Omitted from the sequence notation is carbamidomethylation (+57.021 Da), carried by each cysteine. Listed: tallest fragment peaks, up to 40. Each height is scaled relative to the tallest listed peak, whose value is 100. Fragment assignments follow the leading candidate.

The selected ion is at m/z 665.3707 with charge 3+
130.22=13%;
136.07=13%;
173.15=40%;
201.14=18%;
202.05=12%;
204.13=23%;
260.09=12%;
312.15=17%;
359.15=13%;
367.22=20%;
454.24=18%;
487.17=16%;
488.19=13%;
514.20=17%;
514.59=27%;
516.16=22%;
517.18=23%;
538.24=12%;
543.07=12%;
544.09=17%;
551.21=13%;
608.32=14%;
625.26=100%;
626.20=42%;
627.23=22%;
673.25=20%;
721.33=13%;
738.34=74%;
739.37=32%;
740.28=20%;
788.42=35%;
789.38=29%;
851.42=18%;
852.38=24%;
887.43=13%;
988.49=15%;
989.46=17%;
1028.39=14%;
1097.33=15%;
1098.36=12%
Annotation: 788.42: y7; 201.14: b2-H2O; 454.24: b9++; 988.49: y9; 608.32: y12++; 359.15: y3; 887.43: y8; 136.07: immonium Y; 260.09: y2
Interpretation: AFGINYLAGVTVSNVEVLK - fairly high, 90%
Modified residues: none | Intensity explained: 17% | Residues the ladder does not order: A1-L7, A8-G9, S13-E16, L18-K19

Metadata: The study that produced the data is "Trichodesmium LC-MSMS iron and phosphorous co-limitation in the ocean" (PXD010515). The specimen is from Trichodesmium erythraeum IMS101. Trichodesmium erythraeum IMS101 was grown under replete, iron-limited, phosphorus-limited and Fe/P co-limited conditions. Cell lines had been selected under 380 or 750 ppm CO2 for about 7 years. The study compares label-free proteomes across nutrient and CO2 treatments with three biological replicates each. Enzyme: trypsin. Acquisition instrument: Orbitrap Fusion. Expect fragment mass errors of up to 0.5 m/z.